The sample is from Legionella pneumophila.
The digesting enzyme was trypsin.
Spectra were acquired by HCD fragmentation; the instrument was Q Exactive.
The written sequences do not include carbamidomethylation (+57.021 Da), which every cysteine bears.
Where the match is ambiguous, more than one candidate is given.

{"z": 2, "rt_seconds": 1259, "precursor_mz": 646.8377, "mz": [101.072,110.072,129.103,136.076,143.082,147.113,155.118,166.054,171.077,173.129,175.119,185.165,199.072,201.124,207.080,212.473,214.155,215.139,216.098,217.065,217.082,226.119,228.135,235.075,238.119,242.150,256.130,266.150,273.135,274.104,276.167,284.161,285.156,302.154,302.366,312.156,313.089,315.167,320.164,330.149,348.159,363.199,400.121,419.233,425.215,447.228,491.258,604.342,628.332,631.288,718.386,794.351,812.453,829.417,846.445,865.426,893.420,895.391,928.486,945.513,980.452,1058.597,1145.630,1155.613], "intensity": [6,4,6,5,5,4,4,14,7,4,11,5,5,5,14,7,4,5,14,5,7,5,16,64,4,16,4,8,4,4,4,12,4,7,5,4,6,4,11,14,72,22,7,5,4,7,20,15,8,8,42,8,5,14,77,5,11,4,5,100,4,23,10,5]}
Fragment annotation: 175.119 y1 +R, 276.167 y2 +T, 363.199 y3 +S, 491.258 y4 +Q, 604.342 y5 +L, 718.386 y6 +N, 846.445 y7 +Q, 945.513 y8 +V, 1058.597 y9 +I, 1145.630 y10 +S, 235.075 b2 +M[Oxidation]S, 348.159 b3 +I, 447.228 b4 +V, 829.417 y7-NH3, 928.486 y8-NH3, 171.077 b2-CH4SO, 217.065 b2-H2O, 284.161 b3-CH4SO, 330.149 b3-H2O, 207.080 a2, 320.164 a3, 419.233 a4, 173.129 internal SI-CO, 201.124 internal SI, 214.155 internal LQ-CO, 216.098 internal QS, 228.135 internal VQ, 242.150 internal LQ, 101.072 imm(Q)
Hits:
1. M[Oxidation]SIVQNLQSTR: 99%
Calculated mass: 1291.6554 Da
Precursor error: +4.2 ppm
Explained intensity: 76%
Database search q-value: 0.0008
Measured neutral mass: 1291.661 Da
Order not fixed by the main ion series: none